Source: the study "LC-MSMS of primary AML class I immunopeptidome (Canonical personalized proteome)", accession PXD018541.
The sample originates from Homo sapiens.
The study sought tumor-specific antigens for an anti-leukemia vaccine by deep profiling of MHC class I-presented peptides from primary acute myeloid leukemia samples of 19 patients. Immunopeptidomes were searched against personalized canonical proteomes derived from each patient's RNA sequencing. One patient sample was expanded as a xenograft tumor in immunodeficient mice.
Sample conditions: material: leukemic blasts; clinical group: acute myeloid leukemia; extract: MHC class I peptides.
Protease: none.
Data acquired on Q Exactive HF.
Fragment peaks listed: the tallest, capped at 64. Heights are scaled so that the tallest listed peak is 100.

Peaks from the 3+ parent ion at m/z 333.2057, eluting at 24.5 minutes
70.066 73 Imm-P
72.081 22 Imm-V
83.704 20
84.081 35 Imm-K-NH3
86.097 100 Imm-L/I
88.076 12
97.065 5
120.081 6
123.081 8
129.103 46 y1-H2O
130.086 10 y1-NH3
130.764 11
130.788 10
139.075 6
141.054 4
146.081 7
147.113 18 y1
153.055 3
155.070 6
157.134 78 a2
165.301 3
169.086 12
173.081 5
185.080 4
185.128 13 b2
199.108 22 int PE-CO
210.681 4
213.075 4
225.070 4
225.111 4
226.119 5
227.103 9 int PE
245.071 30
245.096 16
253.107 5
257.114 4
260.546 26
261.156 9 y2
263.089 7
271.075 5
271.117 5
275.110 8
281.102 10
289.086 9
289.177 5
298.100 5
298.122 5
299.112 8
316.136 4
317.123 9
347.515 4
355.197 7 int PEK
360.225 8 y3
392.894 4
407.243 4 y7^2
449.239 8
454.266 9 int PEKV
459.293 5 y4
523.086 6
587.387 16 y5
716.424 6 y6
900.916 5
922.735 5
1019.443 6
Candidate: ALPEKVVNK (99%)
Share of listed intensity explained: 59%
Bonds covered: 7 of 8
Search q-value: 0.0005
From protein: AT-rich interactive domain-containing protein 4B (ARID4B, Q4LE39)
Protein positions: 407-415
Organism: Homo sapiens
Precursor neutral mass: 996.595 Da
Residues the ladder does not order: A1-L2